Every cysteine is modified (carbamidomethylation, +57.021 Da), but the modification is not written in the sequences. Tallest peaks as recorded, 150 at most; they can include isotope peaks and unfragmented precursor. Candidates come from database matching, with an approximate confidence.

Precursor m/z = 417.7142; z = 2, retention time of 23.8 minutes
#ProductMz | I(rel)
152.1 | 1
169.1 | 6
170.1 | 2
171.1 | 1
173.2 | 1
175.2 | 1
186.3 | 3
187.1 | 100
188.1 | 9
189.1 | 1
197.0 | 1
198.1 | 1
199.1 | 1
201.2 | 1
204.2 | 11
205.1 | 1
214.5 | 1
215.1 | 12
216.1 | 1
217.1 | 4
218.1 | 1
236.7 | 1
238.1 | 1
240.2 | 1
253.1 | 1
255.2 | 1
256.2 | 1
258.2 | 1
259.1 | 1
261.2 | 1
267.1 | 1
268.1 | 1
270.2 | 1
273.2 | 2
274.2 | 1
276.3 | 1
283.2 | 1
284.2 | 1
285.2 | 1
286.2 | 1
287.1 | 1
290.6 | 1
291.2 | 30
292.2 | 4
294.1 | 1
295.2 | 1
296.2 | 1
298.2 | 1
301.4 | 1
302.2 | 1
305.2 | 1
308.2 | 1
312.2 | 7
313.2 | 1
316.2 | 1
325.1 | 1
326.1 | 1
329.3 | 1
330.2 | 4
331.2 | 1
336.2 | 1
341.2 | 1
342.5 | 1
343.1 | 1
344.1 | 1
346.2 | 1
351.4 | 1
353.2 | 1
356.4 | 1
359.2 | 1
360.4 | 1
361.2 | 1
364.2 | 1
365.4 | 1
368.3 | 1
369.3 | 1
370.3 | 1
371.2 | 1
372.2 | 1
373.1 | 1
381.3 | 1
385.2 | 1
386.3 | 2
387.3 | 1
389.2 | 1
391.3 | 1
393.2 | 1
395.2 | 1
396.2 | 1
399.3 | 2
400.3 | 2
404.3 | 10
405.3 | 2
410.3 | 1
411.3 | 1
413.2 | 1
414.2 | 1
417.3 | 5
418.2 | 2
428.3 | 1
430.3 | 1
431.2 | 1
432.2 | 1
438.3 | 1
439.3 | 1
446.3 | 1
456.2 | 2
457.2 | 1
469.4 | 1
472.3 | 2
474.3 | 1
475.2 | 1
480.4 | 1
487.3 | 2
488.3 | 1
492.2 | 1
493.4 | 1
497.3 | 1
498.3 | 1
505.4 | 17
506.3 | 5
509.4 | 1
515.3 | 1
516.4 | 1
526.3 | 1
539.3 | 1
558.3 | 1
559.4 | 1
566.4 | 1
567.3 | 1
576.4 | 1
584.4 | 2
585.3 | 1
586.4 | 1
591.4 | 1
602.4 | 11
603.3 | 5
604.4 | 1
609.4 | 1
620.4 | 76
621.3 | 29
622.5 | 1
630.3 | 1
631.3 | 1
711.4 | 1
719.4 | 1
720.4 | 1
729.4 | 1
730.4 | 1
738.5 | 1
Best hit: DVDTLSGK
Confidence: 0.99
Chemical formula: C34H59N9O15
Error: +0.9 ppm
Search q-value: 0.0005
Observed mass: 833.414 Da
Stretches of unproven order: D1-V2, G7-K8
What each peak is:
ion	m/z
y2 +GK	204.2
y3 +S	291.2
y4 +L	404.3
y5 +T	505.4
y6 +D	620.4
b2 +DV	215.1
b3 +D	330.2
y2-H2O	186.3
y3-H2O	273.2
y6-H2O	602.4
b3-H2O	312.2
a2	187.1
y4 M+1	405.3
y5 M+1	506.3
y6 M+1	621.3

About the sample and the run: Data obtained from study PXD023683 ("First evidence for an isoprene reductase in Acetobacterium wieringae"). Conditions of this sample: organism: enrichment culture (Acetobacterium wieringae and Comamonas sp.); material: cells; medium: H2/bicarbonate minimal medium; treatment: isoprene; time: 10 days. The proteins underwent trypsin digestion. Acquired on Orbitrap Fusion Lumos with HCD. MS2 resolution: low (0.5 m/z tolerance).